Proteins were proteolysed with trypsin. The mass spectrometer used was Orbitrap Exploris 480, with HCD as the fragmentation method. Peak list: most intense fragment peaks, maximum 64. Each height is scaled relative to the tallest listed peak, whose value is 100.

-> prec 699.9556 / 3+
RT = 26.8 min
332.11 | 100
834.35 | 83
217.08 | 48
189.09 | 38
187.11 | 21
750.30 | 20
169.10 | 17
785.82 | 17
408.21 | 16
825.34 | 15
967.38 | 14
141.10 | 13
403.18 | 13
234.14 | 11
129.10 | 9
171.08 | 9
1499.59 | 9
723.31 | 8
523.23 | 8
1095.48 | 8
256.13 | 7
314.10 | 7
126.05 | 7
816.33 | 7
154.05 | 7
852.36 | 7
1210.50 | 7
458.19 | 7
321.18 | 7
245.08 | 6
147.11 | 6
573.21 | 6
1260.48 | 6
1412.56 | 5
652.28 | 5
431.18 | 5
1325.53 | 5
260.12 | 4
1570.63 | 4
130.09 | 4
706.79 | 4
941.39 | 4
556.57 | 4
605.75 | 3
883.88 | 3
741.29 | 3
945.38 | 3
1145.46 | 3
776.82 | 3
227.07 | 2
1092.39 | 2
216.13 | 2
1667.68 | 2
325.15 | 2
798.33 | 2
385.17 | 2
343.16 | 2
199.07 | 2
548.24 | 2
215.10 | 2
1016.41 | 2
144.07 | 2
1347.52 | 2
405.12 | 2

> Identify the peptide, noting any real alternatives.
SEDVPASSDDKDEAEDSSSK (confidence 0.99)

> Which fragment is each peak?
332.11 b3 | 834.35 y16^2+ | 217.08 b2 | 189.09 a2 | 187.11 int DV-CO | 750.30 y14^2+ | 169.10 int PA | 785.82 y15^2+ | 408.21 y4 | 825.34 y16-H2O^2+ | 967.38 y9 | 141.10 int PA-CO | 403.18 a4 | 234.14 y2 | 129.10 y1-H2O | 1499.59 y14 | 723.31 y7 | 523.23 y5 | 1095.48 y10 | 256.13 int PAS | 314.10 b3-H2O | 852.36 y8 | 1210.50 y11 | 458.19 int PASSD | 321.18 y3 | 245.08 int ED | 147.11 y1 | 573.21 int PASSDD | 1412.56 y13 | 652.28 y6 | 431.18 b4 | 1325.53 y12 | 1570.63 y15 | 130.09 y1-NH3 | 706.79 y13^2+ | 941.39 y18^2+ | 605.75 y11^2+ | 883.88 y17^2+ | 741.29 y14-H2O^2+ | 776.82 y15-H2O^2+ | 227.07 int ED-H2O | 216.13 y2-H2O | 1667.68 y16 | 343.16 int PASS | 199.07 b2-H2O | 548.24 y10^2+ | 215.10 int DV | 405.12 int SSDD

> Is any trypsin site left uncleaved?
No cut occurred after K11, so the count is 1.

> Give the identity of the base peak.
Ion: b3. m/z: 332.11. Corresponds to the first 3 residues (SED), charge 1+.

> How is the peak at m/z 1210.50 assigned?
The peak at m/z 1210.50 is assigned to y11, which represents the last 11 residues (DKDEAEDSSSK), charge 1+.